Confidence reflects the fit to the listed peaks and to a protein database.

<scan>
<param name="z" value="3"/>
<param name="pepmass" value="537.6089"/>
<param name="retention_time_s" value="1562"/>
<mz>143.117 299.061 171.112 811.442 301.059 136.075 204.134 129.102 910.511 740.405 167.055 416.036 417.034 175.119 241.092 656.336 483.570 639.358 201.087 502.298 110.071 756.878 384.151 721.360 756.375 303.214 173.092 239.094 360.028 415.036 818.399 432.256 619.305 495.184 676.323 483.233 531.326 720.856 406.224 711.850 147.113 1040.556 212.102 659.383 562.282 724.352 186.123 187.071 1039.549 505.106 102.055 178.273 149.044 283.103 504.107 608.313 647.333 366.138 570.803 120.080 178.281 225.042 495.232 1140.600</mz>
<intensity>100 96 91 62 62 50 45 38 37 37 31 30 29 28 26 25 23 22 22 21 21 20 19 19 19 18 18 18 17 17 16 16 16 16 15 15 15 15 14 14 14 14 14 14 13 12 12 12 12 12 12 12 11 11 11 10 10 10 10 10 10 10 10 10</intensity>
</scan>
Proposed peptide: none found
Precursor neutral mass: 1609.805 Da

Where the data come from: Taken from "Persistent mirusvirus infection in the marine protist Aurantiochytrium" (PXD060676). Experimental condition: organism: Aurantiochytrium limacinum; strain: ATCC MYA-1381. The protease used was trypsin. Instrument: Orbitrap Fusion Lumos (fragmentation by HCD).